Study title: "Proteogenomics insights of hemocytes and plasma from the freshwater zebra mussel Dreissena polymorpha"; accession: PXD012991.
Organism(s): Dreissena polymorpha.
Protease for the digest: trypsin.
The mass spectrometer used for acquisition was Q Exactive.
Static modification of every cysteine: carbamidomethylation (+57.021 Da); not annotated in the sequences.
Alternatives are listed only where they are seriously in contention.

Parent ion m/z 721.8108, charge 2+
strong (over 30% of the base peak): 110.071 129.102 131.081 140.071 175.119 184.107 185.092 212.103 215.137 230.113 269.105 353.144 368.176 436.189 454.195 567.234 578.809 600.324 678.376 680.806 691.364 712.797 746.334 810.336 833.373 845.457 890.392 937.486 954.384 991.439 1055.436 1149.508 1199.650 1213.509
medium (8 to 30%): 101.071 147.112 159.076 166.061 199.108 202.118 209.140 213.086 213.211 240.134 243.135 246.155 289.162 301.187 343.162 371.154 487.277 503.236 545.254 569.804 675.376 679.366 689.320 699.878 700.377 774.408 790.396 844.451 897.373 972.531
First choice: QTGTTGSGWMM[+15.9949]NR (confidence 0.75); else QTGTTGSGWM[+15.9949]MNR (confidence 0.25)
Too few site-determining ions to place the modification firmly.
Observed mass: 1441.607 Da
Fragment annotation, taking the likeliest candidate:
101.071 → a1
175.119 → y1
202.118 → a2
212.103 → b2-H2O
213.086 → b2-NH3
230.113 → b2
289.162 → y2
371.154 → b4-NH3
503.236 → y4-CH4SO
567.234 → y4
689.320 → y5-CH4SO
712.797 → precursor-H2O²⁺
746.334 → y6-CH4SO
810.336 → y6
833.373 → y7-CH4SO
890.392 → y8-CH4SO
897.373 → y7
954.384 → y8
991.439 → y9-CH4SO
1055.436 → y9
1149.508 → y11-CH4SO
1213.509 → y11